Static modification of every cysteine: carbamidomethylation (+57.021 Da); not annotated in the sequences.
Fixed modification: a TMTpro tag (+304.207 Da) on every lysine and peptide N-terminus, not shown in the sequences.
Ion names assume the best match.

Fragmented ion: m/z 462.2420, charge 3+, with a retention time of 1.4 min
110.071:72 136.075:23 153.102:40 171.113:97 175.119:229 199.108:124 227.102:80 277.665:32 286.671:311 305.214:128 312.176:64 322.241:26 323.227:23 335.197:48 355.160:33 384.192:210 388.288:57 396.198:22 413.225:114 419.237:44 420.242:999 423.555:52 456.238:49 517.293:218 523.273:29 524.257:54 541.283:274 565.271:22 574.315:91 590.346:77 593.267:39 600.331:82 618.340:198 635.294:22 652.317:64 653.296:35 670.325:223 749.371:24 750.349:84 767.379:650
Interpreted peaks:
- 420.242: b1
- 767.379: y6
- 541.283: y4
- 175.119: y1
- 670.325: y5
- 517.293: b2
- 384.192: y6²⁺
- 618.340: b3
- 305.214: intact tag
- 199.108: int(PT)
- 413.225: y3
- 171.113: int(PT-CO)
- 750.349: y6-NH3
- 600.331: b3-H2O
- 227.102: int(PE)
- 590.346: a3
- 110.071: immonium H
- 652.317: y5-H2O
- 312.176: y2
- 524.257: y4-NH3
- 456.238: precursor-H2O³⁺
- 593.267: int(PEQTH)
- 653.296: y5-NH3
- 355.160: int(PEQ)
- 523.273: y4-H2O
- 749.371: y6-H2O
- 396.198: y3-NH3
Candidate peptides:
  DPTPEQTHR (99%)
Elemental formula: C52[13C]7H94N16[15N]2O20
Theoretical neutral mass: 1383.7067 Da
Precursor mass error: -1.8 ppm
Share of listed intensity explained: 84%
Backbone bonds with an ion: 8 of 8
Source protein: Alpha-2-antiplasmin (SERPINF2, P08697)
Precursor neutral mass: 1383.704 Da
Residues whose order the peaks leave open: none

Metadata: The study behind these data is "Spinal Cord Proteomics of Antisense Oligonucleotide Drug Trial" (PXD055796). The sample derives from Homo sapiens. Sample conditions: run type: fraction series; material: spinal cord tissue; extract: high-pH reversed-phase peptide fraction; fraction: 24. Enzymatic digestion was performed using trypsin. Tandem mass spectra were obtained on Orbitrap Astral by means of HCD fragmentation.